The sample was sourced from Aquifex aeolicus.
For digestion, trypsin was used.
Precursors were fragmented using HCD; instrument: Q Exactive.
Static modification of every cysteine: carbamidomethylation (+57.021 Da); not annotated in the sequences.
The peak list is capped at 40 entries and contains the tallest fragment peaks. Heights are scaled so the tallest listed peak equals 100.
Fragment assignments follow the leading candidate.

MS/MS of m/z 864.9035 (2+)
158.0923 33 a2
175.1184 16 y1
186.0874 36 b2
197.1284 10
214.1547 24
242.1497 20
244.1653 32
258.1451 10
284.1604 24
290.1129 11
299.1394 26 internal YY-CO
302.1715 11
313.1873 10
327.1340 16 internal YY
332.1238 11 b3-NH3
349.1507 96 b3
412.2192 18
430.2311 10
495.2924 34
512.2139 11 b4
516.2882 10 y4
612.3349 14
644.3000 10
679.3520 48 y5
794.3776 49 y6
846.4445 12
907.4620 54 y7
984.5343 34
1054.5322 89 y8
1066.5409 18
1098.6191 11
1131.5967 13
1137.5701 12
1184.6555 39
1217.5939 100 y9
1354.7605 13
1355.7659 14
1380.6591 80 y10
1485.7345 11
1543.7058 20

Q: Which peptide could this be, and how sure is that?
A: NAYYYFLDYNNLR - very strong

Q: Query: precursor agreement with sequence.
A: The m/z should be 864.9045 in theory, so the error is -1.1 ppm.

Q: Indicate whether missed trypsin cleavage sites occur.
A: No missed cleavages.

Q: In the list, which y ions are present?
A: y1, y4, y5, y6, y7, y8, y9 and y10.